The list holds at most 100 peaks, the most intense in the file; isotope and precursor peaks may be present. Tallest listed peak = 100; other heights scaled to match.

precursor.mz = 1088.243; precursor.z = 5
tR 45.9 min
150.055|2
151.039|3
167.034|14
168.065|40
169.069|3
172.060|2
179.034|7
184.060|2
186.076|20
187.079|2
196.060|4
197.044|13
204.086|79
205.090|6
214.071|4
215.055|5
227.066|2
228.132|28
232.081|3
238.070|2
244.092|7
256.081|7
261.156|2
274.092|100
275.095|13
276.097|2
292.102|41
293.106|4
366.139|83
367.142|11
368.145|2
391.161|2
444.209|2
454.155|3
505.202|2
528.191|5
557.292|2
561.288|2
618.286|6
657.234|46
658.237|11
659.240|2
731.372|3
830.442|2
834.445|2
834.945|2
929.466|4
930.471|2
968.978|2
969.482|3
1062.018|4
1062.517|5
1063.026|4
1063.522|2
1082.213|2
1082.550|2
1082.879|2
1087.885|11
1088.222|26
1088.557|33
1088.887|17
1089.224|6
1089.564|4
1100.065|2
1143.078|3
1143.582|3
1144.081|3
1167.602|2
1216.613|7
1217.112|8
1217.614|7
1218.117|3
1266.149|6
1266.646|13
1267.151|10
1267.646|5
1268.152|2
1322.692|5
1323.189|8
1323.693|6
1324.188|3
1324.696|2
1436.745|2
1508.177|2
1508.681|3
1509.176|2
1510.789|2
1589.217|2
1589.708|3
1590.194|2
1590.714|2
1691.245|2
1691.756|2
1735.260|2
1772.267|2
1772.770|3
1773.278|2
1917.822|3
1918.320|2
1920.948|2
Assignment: SVQEIQATFFYFTPN[Glycan:HexNAc6Hex7NeuAc4]K
Probability correct: 90%
Modified residues: an N-glycan of composition HexNAc6Hex7NeuAc4 on N15
Elemental formula: C225H346N30O123
Monoisotopic mass: 5436.1742 Da
Explained intensity: 60%
Bond coverage: 3 of 15
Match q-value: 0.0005
Residues the ladder does not order: S1-E4, Q6-P14, N15-K16
Interpreted peaks: 274.09 NeuAc-H2O oxonium, 366.14 HexHexNAc oxonium, 204.09 HexNAc oxonium, 657.23 HexHexNAcNeuAc oxonium, 292.10 NeuAc oxonium, 168.07 HexNAc-2H2O oxonium, 228.13 int(VQ), 186.08 HexNAc-H2O oxonium, 275.10 NeuAc-H2O oxonium iso1, 658.24 HexHexNAcNeuAc oxonium iso1, 367.14 HexHexNAc oxonium iso1, 205.09 HexNAc oxonium iso1, 1062.52 Y1++ iso1, 528.19 Hex2HexNAc oxonium, 1062.02 Y1++, 1063.03 Y1++ iso2, 293.11 NeuAc oxonium iso1, 169.07 HexNAc-2H2O oxonium iso1, 368.15 HexHexNAc oxonium iso2, 659.24 HexHexNAcNeuAc oxonium iso2, 261.16 y2+, 444.21 b4+, 276.10 NeuAc-H2O oxonium iso2, 187.08 HexNAc-H2O oxonium iso1, 1063.52 Y1++ iso3, 557.29 b5+

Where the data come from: Sample conditions: material: serum. enzyme=trypsin. The experiment used HCD for fragmentation.